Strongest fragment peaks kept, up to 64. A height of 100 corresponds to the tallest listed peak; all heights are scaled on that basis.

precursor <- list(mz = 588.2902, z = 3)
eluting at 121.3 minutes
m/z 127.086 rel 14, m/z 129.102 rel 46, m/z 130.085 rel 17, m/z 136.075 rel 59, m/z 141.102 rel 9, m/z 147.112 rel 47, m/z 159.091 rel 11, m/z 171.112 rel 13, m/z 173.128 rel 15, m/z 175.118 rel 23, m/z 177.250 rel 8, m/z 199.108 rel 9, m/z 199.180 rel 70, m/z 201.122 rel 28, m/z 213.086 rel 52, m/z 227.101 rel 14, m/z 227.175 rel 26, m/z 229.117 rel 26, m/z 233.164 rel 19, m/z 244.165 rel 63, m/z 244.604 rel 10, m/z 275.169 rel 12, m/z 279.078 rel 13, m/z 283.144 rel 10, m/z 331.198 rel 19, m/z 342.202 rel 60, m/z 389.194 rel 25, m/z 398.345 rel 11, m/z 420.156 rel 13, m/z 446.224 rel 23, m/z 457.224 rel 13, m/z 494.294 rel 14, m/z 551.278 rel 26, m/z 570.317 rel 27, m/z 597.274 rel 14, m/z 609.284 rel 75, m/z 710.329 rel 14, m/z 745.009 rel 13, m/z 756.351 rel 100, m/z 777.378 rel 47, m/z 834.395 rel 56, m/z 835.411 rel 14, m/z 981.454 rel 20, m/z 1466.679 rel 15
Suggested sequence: IIDLDPDFGPEFEQK, probability 99%
Formula: C81H119N17O27
Theoretical neutral mass: 1761.8461 Da
Intensity explained: 41%
Residues whose order the peaks leave open: L4-D5, P6-D7, P10-E11, F12-E13
Ion assignments:
m/z 127.086 rel 14 ion n/a, m/z 129.102 rel 46 ion y1-H2O, m/z 130.085 rel 17 ion y1-NH3, m/z 136.075 rel 59 ion n/a, m/z 141.102 rel 9 ion n/a, m/z 147.112 rel 47 ion y1, m/z 159.091 rel 11 ion n/a, m/z 171.112 rel 13 ion n/a, m/z 173.128 rel 15 ion n/a, m/z 175.118 rel 23 ion n/a, m/z 177.250 rel 8 ion n/a, m/z 199.108 rel 9 ion n/a, m/z 199.180 rel 70 ion a2, m/z 201.122 rel 28 ion n/a, m/z 213.086 rel 52 ion n/a, m/z 227.101 rel 14 ion n/a, m/z 227.175 rel 26 ion b2, m/z 229.117 rel 26 ion n/a, m/z 233.164 rel 19 ion n/a, m/z 244.165 rel 63 ion n/a, m/z 244.604 rel 10 ion n/a, m/z 275.169 rel 12 ion y2, m/z 279.078 rel 13 ion n/a, m/z 283.144 rel 10 ion n/a, m/z 331.198 rel 19 ion n/a, m/z 342.202 rel 60 ion b3, m/z 389.194 rel 25 ion y6^2, m/z 398.345 rel 11 ion n/a, m/z 420.156 rel 13 ion n/a, m/z 446.224 rel 23 ion n/a, m/z 457.224 rel 13 ion n/a, m/z 494.294 rel 14 ion n/a, m/z 551.278 rel 26 ion y4, m/z 570.317 rel 27 ion b5, m/z 597.274 rel 14 ion y10^2, m/z 609.284 rel 75 ion n/a, m/z 710.329 rel 14 ion n/a, m/z 745.009 rel 13 ion n/a, m/z 756.351 rel 100 ion n/a, m/z 777.378 rel 47 ion y6, m/z 834.395 rel 56 ion y7, m/z 835.411 rel 14 ion n/a, m/z 981.454 rel 20 ion y8, m/z 1466.679 rel 15 ion n/a

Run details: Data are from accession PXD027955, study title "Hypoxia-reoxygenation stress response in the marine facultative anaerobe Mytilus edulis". This sample is of Mytilus edulis origin. Sample details: material: digestive gland mitochondria; extract: phosphoprotein enrichment; treatment: normoxic control. Enzymatic digestion was performed using trypsin. The data come from Q Exactive.